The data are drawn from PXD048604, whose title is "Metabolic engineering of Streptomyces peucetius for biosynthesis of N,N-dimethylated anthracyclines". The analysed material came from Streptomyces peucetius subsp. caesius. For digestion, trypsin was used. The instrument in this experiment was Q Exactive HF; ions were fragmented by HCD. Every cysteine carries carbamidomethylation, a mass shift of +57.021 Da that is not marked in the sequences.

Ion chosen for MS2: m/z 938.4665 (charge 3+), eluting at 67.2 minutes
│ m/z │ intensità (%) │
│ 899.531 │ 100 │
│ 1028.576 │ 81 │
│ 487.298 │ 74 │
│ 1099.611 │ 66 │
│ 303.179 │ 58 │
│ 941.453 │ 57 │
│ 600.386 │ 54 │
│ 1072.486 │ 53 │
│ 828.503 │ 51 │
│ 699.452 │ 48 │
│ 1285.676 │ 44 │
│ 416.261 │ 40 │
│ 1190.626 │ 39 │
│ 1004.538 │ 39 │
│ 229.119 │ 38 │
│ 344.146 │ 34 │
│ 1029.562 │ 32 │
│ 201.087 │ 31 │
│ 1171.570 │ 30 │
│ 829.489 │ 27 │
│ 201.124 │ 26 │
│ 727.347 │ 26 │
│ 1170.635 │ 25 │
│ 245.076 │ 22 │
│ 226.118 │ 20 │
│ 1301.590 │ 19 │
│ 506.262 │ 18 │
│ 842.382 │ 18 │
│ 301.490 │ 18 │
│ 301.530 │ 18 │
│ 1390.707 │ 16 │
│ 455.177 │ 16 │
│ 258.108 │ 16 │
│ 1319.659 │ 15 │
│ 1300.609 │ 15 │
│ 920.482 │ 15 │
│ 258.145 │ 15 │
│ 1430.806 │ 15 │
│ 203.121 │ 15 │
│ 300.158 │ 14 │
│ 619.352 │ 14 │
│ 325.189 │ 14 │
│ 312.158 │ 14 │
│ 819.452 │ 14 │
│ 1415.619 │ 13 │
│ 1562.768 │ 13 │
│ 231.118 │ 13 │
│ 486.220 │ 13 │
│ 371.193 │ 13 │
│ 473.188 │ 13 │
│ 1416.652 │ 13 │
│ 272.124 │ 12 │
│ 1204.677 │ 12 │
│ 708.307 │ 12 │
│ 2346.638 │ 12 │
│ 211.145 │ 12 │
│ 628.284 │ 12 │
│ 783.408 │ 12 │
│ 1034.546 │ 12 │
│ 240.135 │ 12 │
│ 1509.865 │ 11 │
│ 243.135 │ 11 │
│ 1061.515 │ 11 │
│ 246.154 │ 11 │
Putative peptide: SQQFHVDVMVEDLDAAEAEVLALGAR
Confidence in the match: firm
Competing matches: none
PTMs: none
Precursor mass error: +2.7 ppm
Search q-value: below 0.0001
Precursor neutral mass: 2812.378 Da
Matched peaks: 201.087: AE internal, 201.124: VE-28 internal, 203.121: VM-28 internal, 229.119: VE internal, 231.118: VM internal, 245.076: ED internal, 246.154: y2, 258.108: DAA internal, 272.124: AAE internal, 300.158: LDA internal, 303.179: y3, 344.146: VED internal, 371.193: LDAA internal, 416.261: y4, 473.188: EDLD internal, 487.298: y5, 600.386: y6, 628.284: b5, 699.452: y7, 708.307: b12^2, 727.347: b6, 828.503: y8, 842.382: b7, 899.531: y9, 941.453: b8, 1028.576: y10, 1072.486: b9, 1099.611: y11, 1170.635: y12, 1171.570: b10, 1285.676: y13, 1300.609: b11, 1415.619: b12